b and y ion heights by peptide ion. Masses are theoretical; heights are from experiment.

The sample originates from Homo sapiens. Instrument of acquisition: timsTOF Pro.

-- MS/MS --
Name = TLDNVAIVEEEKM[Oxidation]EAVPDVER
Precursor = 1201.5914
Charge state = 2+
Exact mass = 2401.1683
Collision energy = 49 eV
615.31:1000 = y5
403.23:561 = y3
444.21:561 = b4
727.40:491 = b7
714.38:448 = y6
304.16:422 = y2
543.28:422 = b5
330.17:396 = b3
785.42:379 = y7
1084.55:379 = b10
914.46:354 = y8
955.51:216 = b9
614.31:95 = b6

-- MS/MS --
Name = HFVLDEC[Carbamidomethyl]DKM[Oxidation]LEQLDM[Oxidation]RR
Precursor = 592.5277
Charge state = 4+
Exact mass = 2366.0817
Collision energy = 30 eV
612.31:1000 = b5
482.24:910 = y7++
593.28:874 = y4
285.13:820 = b2
935.91:739 = y14++
239.63:729 = y3++
676.34:622 = y10++
478.26:567 = y3
384.20:514 = b3
612.30:478 = y9++
813.87:459 = y12++
741.36:406 = b6
497.29:396 = b4
538.78:378 = y8++
417.72:360 = y6++
992.45:360 = y15++
1144.51:315 = b9
1016.41:216 = b8
733.86:198 = y11++
901.39:90 = b7

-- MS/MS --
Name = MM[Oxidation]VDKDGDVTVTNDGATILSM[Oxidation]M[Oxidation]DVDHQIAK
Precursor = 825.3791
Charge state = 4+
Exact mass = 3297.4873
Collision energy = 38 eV
654.79:1000 = b12++
710.33:878 = y12++
653.79:794 = y11++
711.38:691 = y6
1007.42:691 = b9
454.68:682 = b8++
554.74:664 = b10++
504.21:645 = b9++
536.76:645 = y9++
604.27:636 = b11++
938.94:617 = y17++
493.18:495 = b4
881.43:477 = y16++
1046.49:467 = y19++
797.84:448 = b15++
1419.66:439 = y12
736.30:411 = b6
1108.46:411 = b10
1306.58:402 = y11
995.96:383 = y18++
996.97:383 = b19++
817.40:374 = y14++
1072.51:374 = y9
621.27:308 = b5
596.35:243 = y5
810.45:234 = y7
908.35:234 = b8
459.29:215 = y4
1207.53:112 = b11
793.32:93 = b7
925.47:93 = y8

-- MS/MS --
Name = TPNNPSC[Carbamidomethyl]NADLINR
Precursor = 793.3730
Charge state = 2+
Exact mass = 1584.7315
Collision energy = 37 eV
611.28:1000 = b6
515.33:922 = y4
313.15:748 = b3
427.19:670 = b4
289.16:641 = y2
402.25:631 = y3
771.31:515 = b7
630.36:505 = y5
1273.60:476 = y11
815.44:447 = y7
1071.42:437 = b10
1062.50:408 = y9
885.35:369 = b8
975.47:350 = y8
524.25:291 = b5
956.39:117 = b9
1159.55:117 = y10
701.39:97 = y6

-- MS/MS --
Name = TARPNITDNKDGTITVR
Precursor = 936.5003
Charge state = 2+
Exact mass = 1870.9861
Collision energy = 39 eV
426.25:1000 = b4
646.39:979 = y6
329.19:857 = b3
869.45:837 = b8
761.42:592 = y7
1226.61:449 = b11
1003.55:408 = y9